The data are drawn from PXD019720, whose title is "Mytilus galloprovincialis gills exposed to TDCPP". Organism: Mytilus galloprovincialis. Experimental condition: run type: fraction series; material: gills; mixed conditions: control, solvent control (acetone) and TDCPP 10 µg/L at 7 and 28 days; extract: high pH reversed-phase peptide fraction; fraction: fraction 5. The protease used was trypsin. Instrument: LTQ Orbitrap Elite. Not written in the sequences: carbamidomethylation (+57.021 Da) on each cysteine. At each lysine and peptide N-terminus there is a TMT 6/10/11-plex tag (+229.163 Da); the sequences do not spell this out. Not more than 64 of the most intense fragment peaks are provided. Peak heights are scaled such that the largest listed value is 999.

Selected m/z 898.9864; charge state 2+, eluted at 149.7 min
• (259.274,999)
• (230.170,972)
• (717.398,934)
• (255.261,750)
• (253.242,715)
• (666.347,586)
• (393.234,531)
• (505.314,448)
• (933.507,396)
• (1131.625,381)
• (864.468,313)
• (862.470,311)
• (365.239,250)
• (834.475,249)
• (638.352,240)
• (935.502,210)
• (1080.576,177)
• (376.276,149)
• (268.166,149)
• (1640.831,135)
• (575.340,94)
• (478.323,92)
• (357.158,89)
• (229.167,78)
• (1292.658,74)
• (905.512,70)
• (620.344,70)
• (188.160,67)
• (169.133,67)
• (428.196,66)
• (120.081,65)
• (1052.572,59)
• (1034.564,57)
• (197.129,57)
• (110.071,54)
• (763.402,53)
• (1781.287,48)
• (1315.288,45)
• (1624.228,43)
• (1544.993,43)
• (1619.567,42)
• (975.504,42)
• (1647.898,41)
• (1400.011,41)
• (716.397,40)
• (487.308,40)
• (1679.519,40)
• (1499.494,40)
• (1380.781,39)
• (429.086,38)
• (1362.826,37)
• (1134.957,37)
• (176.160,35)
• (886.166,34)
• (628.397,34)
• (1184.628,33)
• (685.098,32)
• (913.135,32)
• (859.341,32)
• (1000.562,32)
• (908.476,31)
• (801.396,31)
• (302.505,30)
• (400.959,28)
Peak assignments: 376.276 is y1 +K, 505.314 is y2 +E, 620.344 is y3 +D, 717.398 is y4 +P, 864.468 is y5 +F, 935.502 is y6 +A, 1034.564 is y7 +V, 1131.625 is y8 +P, 393.234 is b1 +Y, 666.347 is b3 +LC, 763.402 is b4 +P, 862.470 is b5 +V, 933.507 is b6 +A, 1080.576 is b7 +F, 1292.658 is b9 +PD, 487.308 is y2-H2O, 365.239 is a1, 478.323 is a2, 638.352 is a3, 834.475 is a5, 905.512 is a6, 169.133 is int. PV-CO, 197.129 is int. PV, 268.166 is int. PVA, 357.158 is int. CPV, 428.196 is int. CPVA, 120.081 is F immonium, 230.170 is cleaved tag
Sequence: YLCPVAFPDEK - 99%
Mods: only the fixed ones; Elemental formula: C78[13C]8H131N15[15N]2O22S; Precursor error: -0.1 ppm; Matched intensity: 64%; Species: Mytilus galloprovincialis; Precursor neutral mass: 1795.958 Da; Order not shown by the fragments: L2-C3